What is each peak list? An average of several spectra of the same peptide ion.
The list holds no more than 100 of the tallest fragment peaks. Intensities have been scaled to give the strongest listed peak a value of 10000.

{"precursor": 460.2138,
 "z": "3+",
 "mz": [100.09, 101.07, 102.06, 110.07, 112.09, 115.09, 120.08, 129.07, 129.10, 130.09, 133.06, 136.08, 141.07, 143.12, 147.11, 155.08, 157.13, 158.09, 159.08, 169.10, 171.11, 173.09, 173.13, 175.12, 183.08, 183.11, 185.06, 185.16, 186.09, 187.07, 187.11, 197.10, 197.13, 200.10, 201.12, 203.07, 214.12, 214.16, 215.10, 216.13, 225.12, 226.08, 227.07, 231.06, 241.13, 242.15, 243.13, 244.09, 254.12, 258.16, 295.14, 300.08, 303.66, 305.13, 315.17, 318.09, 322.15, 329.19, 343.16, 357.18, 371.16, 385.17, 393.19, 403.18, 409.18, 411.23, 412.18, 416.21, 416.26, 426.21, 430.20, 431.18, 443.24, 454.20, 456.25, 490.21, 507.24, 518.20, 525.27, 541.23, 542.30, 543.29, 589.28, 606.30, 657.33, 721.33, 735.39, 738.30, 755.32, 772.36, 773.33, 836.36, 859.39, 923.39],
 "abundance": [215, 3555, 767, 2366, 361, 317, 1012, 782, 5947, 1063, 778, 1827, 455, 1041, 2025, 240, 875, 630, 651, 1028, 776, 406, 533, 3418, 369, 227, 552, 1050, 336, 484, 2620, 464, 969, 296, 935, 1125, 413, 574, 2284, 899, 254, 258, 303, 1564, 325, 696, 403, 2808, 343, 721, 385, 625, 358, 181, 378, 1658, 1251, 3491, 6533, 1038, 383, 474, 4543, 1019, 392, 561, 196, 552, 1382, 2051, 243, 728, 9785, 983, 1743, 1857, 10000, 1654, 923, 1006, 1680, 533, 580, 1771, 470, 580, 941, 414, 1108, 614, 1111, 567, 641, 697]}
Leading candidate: VDQLSN(deam)DVNAM(ox)R
ID confidence: 99%
Alternatives: none
PTMs: deamidation on N6 and oxidation on M11 | Elemental formula: C54H91N17O23S | Calculated monoisotopic mass: 1377.6194 Da | Share of listed intensity explained: 58% | Backbone bonds with an ion: 10 of 11 | Taxon: Escherichia coli | Order taken from the database: V1-D2
Ion assignments:
y4 507.24
y4-CH4SO 443.24
b3 343.16
y3 393.19
imm. Q 101.07
y3-CH4SO 329.19
y1 175.12
a2 187.11
b2 215.10
y4-NH3 490.21
y5 606.30
b4 456.25
y5-CH4SO 542.30
internal SN(deam)D 318.09
y2 322.15
b7 773.33
b7-H2O 755.32
internal DQL 357.18
b5-H2O 525.27
internal LSN(deam)D 431.18
y2-CH4SO 258.16
y8 923.39
y8-CH4SO 859.39
y1-NH3 158.09
internal SN(deam)D-H2O 300.08
y7-CH4SO 772.36
y5-NH3 589.28
y6 721.33
y7 836.36
y6-CH4SO 657.33
y3 2+ 197.10
y5-NH3 2+ 295.14
a3 315.17
imm. R-NH3 112.09
y5 2+ 303.66
y4 2+ 254.12
y2-NH3 305.13

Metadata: Species sampled: Escherichia coli. Note that fragmentation was by HCD.